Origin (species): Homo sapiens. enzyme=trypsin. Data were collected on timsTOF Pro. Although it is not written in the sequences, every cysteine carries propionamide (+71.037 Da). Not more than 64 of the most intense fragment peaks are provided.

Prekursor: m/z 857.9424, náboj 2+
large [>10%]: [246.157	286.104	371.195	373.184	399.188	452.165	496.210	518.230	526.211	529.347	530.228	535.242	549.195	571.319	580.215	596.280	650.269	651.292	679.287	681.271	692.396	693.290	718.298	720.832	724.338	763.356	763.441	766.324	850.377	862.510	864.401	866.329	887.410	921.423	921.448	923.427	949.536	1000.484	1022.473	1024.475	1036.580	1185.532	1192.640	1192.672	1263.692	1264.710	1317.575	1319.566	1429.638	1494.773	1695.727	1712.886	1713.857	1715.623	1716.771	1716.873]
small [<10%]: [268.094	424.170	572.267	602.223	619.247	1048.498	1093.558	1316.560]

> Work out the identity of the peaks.
y10 = 1036.580 | y12 = 1192.672 | b7 = 679.287 | y9 = 949.536 | y5 = 529.347 | b8 = 766.324 | y7 = 763.441 | a7 = 651.292 | y6 = 692.396 | b4 = 452.165 | y13 = 1263.692 | b6 = 580.215 | y8 = 862.510 | y2 = 246.157 | y15 = 1494.773

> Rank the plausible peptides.
GYGCAGVSSVAYGLLAR
Match confidence: confident, 99%